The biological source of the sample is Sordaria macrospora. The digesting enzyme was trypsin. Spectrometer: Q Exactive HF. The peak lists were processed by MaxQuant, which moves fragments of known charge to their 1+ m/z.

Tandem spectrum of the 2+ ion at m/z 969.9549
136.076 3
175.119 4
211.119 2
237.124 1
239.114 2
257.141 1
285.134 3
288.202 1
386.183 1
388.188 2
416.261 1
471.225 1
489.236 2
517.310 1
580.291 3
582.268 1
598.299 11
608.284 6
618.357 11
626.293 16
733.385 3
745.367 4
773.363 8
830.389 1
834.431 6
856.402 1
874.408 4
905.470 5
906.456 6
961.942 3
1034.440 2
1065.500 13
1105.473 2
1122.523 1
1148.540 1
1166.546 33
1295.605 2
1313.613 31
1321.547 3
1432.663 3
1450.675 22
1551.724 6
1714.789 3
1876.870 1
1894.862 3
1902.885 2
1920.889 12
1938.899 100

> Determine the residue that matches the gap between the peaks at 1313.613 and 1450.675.
Between the peaks lies a gap of 137.062, matching histidine (H), for which the residue mass is 137.059.

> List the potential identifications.
[Gln->pyro-Glu]-QIYTHFTC[Carbamidomethyl]ATDTTQIR
Reliability: 0.99

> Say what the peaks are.
y1 (175.119), y2 (288.202), y3 (416.261), y4 (517.310), y5 (618.357), y6 (733.385), y7 (834.431), y8 (905.470), y9 (1065.500), y10 (1166.546), y11 (1313.613), y12 (1450.675), y13 (1551.724), y14 (1714.789), b3 (388.188), b4 (489.236), b5 (626.293), b6 (773.363), b7 (874.408), b8 (1034.440), b9 (1105.473), b11 (1321.547), y10-H2O (1148.540), y11-H2O (1295.605), y12-H2O (1432.663), b4-H2O (471.225), b5-H2O (608.284), b7-H2O (856.402), a5 (598.299), a6 (745.367), precursor (1938.899), int. TH-CO (211.119), int. TH (239.114), int. HF-CO (257.141), int. HF (285.134), int. THF (386.183), imm Y (136.076)

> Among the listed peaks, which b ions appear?
b3, b4, b5, b6, b7, b8, b9 and b11.

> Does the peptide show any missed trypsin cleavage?
None.